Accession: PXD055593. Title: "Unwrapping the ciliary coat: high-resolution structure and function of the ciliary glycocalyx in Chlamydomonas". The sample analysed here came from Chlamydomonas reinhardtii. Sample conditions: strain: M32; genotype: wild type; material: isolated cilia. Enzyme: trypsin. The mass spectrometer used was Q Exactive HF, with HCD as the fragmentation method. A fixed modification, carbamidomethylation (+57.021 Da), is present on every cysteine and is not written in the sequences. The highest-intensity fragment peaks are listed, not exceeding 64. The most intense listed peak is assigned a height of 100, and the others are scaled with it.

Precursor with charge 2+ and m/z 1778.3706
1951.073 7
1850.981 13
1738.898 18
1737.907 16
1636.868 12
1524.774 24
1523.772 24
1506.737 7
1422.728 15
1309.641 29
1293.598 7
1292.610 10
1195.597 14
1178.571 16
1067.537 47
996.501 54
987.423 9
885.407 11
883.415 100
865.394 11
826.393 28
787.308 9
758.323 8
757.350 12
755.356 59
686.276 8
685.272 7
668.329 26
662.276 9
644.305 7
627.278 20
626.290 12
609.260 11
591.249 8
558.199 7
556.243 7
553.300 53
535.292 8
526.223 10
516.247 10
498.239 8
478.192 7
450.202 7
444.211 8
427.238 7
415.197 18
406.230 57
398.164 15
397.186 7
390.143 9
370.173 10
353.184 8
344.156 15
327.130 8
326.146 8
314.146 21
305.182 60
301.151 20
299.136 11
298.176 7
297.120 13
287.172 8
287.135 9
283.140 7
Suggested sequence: TQANTGACSISSDANGAVLTLTLNQALGASDFTTGK (very likely)
Chemical formula: C147H243N43O57S | Explained intensity: 81% | Bonds covered: 20 of 35 | Precursor neutral mass: 3554.727 Da | Order not fixed by the main ion series: T1-A3, G6-A7, C8-V18, T34-K36
Fragment matches:
ion	m/z
b3-H2O	283.14
int(ANT)	287.14
y3-H2O	287.17
b3	301.15
y3	305.18
int(QAN)	314.15
int(ANTG)	344.16
int(TGAC)	390.14
b4-H2O	397.19
b4-NH3	398.16
y4	406.23
b4	415.20
b5-H2O	498.24
b5	516.25
y5-H2O	535.29
y5	553.30
b6-NH3	556.24
b7-H2O	626.29
b7-NH3	627.28
b7	644.31
y6	668.33
y7	755.36
b8-NH3	787.31
y8	826.39
y9	883.42
b10-NH3	987.42
y10	996.50
y11	1067.54
y12-NH3	1178.57
y12	1195.60
y13-NH3	1292.61
y13	1309.64
y14	1422.73
y15-NH3	1506.74
y15	1523.77
y15 iso1	1524.77
y16	1636.87
y17	1737.91
y17 iso1	1738.90
y18	1850.98